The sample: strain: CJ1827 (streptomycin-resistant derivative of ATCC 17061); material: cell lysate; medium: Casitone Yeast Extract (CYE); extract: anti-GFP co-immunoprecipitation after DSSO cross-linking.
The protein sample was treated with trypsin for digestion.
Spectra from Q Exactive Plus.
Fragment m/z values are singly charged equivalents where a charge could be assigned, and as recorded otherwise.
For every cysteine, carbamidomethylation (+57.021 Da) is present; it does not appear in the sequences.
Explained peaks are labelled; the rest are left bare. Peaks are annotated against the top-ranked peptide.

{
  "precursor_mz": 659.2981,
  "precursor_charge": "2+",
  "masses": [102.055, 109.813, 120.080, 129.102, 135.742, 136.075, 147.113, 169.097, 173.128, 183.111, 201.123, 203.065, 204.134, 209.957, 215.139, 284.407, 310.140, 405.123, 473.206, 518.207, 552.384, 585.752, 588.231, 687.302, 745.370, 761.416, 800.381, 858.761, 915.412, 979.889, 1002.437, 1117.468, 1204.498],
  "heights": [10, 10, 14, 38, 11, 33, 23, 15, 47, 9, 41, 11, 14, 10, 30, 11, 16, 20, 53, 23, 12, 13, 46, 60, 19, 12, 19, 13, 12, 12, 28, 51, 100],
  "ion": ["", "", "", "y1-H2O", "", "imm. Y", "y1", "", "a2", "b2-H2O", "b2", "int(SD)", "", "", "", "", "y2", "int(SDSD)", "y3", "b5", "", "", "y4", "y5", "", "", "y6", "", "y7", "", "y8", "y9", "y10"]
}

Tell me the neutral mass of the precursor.
By the relation M = (m/z − 1.00728) × 2, M is 1316.582 Da.

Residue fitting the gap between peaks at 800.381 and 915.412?
Delta = 115.031; match: aspartate (D) (residue mass 115.027).

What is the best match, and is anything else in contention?
* ISDSDIVDYM[+31.9898]K [90%]

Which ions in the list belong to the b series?
b2 and b5.

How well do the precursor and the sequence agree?
The error is +0.8 ppm, given a calculated m/z of 659.2976.

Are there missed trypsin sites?
No, none.

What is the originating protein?
Periplasmic chaperone PpiD (SAMN05444388_101527, A0A1M6QR55), residues 208 to 218; it is shared, with other genes numbering 1.